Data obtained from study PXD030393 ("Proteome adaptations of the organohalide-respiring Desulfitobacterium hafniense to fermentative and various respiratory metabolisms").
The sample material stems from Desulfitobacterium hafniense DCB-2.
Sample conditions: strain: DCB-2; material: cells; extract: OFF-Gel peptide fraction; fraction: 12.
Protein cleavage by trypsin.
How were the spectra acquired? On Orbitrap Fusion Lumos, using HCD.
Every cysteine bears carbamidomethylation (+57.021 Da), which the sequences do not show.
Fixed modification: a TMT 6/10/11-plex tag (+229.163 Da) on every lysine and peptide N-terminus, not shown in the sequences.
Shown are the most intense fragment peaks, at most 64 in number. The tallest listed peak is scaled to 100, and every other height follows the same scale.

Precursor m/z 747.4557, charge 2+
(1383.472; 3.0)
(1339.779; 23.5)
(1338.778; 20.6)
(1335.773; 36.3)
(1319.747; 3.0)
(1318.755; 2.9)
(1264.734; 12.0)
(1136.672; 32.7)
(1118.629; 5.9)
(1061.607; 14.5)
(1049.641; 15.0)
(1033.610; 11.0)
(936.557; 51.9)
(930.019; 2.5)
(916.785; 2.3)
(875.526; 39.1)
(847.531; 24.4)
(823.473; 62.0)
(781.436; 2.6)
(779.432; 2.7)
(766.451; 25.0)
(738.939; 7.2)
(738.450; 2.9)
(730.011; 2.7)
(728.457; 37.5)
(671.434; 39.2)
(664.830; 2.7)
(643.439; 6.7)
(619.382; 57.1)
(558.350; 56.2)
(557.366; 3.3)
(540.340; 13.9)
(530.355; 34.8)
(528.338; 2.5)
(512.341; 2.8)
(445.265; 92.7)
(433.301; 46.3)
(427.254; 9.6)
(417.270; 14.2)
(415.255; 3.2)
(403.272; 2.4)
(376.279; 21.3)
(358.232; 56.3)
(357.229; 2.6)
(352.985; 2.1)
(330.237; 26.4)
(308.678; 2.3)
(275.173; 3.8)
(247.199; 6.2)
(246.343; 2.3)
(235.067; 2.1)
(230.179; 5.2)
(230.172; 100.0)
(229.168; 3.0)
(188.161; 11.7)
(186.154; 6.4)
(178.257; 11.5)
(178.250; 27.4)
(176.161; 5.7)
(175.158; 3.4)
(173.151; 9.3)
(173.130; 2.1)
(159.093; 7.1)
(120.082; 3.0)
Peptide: QSILGFWGK (0.99)
Mods: only the fixed ones
Chemical formula: C66[13C]8H114N14[15N]2O16
Error: +10.7 ppm
Explained intensity: 79%
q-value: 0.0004
Taxon: Desulfitobacterium hafniense
Neutral mass: 1492.897 Da
Fragment ions: 376.279: y(1) | 433.301: y(2) | 619.382: y(3) | 766.451: y(4) | 823.473: y(5) | 936.557: y(6) | 1049.641: y(7) | 1136.672: y(8) | 358.232: b(1) | 445.265: b(2) | 558.350: b(3) | 671.434: b(4) | 728.457: b(5) | 875.526: b(6) | 1061.607: b(7) | 1118.629: b(8) | 427.254: b(2)-H2O | 540.340: b(3)-H2O | 330.237: a(1) | 417.270: a(2) | 530.355: a(3) | 643.439: a(4) | 847.531: a(6) | 1033.610: a(7) | 738.450: precursor-H2O++ | 738.939: precursor-NH3++ | 120.082: imm F | 159.093: imm W | 230.172: cleaved tag